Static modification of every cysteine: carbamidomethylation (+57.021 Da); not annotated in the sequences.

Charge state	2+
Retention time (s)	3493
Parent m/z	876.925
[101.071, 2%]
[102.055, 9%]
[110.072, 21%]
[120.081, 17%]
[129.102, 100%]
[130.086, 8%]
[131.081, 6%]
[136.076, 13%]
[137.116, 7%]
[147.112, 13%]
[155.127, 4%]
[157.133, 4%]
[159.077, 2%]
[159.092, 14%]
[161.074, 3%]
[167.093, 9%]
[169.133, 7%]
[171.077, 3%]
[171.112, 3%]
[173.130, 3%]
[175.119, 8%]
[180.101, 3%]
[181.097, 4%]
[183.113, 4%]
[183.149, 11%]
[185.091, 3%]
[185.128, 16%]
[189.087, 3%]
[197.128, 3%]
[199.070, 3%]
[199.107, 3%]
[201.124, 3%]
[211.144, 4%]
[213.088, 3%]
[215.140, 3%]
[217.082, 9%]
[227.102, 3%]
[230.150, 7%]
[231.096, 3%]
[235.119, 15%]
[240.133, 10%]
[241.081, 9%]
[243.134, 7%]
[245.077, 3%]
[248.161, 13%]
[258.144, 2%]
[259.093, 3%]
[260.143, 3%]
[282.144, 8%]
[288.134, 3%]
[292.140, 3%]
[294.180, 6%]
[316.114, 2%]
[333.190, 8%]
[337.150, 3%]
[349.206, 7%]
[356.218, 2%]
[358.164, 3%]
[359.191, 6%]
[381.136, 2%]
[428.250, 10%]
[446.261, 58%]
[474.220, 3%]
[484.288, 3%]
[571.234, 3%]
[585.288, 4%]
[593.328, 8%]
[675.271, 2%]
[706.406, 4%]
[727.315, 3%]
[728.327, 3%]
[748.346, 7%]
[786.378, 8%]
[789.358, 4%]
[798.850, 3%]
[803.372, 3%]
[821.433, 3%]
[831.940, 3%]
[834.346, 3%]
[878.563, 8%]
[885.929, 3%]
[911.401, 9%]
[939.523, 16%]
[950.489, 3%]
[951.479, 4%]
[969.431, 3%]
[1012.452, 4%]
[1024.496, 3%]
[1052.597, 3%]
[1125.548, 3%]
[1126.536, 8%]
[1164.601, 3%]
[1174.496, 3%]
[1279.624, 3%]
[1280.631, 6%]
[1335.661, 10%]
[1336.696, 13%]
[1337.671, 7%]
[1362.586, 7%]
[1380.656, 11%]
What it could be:
- DEKTDTLEDLFPTTK (confidence 0.90)
Formula: C76H121N17O30; Share of listed intensity explained: 41%; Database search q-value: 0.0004; From protein: X-ray repair cross-complementing protein 5 (XRCC5, P13010); Location: 467-481; Organism: Homo sapiens; Order not fixed by the main ion series: D1-E2, K3-T4, T6-L7
Peak identities:
immonium E	102.055
immonium F	120.081
y1-H2O	129.102
y1-NH3	130.086
y1	147.112
a2	217.082
y2-H2O	230.150
b2	245.077
y2	248.161
y3	349.206
int(EKT)	359.191
y4-H2O	428.250
y4	446.261
b4	474.220
b5-H2O	571.234
y5	593.328
y6	706.406
b7	803.372
y7	821.433
y8	950.489
y10	1164.601
y11	1279.624

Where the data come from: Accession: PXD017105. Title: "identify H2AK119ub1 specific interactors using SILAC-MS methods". Origin (species): Homo sapiens. Sample conditions: strain: HEK293T; material: nuclear extract pull-down; extract: mononucleosome pull-down, in-gel digest; bait: H2AK119ub1 mononucleosome and unmodified H2A mononucleosome mixed. The protease here was trypsin. Peptides were fragmented with HCD and the spectra were recorded on Q Exactive.